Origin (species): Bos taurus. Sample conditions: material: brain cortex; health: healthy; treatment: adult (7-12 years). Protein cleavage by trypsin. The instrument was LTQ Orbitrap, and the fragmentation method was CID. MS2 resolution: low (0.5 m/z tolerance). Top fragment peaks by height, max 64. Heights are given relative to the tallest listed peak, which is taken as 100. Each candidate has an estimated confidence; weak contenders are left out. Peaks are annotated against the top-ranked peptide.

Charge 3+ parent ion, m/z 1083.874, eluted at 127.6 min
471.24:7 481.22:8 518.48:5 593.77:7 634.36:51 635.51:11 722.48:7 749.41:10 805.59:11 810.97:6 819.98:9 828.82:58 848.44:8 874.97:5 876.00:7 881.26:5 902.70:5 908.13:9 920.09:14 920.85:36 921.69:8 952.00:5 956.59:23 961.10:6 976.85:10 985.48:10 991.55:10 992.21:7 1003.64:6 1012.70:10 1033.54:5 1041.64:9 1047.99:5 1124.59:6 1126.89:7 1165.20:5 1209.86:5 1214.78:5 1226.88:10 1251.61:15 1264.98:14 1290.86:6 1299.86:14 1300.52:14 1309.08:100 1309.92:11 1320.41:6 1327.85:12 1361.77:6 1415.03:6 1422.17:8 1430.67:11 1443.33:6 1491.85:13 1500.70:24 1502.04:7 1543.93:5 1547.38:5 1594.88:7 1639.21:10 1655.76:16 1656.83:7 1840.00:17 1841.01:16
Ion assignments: 634.36 = y(5), 749.41 = y(6) +D, 848.44 = y(7) +V, 985.48 = y(8) +H, 1226.88 = y(10) +KL, 819.98 = y(13)^2 +HC[Carbamidomethyl]D, 1264.98 = y(22)^2, 1500.70 = y(26)^2, 481.22 = b(4), 722.48 = b(6) +LK, 874.97 = b(16)^2, 1012.70 = b(18)^2 +C[Carbamidomethyl]D, 1251.61 = b(22)^2, 1309.08 = b(23)^2 +D, 1422.17 = b(25)^2 +PE, 1594.88 = b(15)-17, 1003.64 = b(18)-18^2, 1299.86 = b(23)-18^2, 828.82 = b(22)-18^3 or b(22)-17^3, 635.51 = y(5) isotope
Possible sequences:
1) HLDDLKGTFAALSELHC[Carbamidomethyl]DKLHVDPENFK | 90%
PTMs: carbamidomethylation on C17
Elemental formula: C144H221N39O45S
Matched intensity: 49%
Bond coverage: 11 of 27
Organism: Bos taurus
Order taken from the database: H1-L2, L5-K6, G7-L15, C17-D18, K19-L20, P24-E25, N26-K28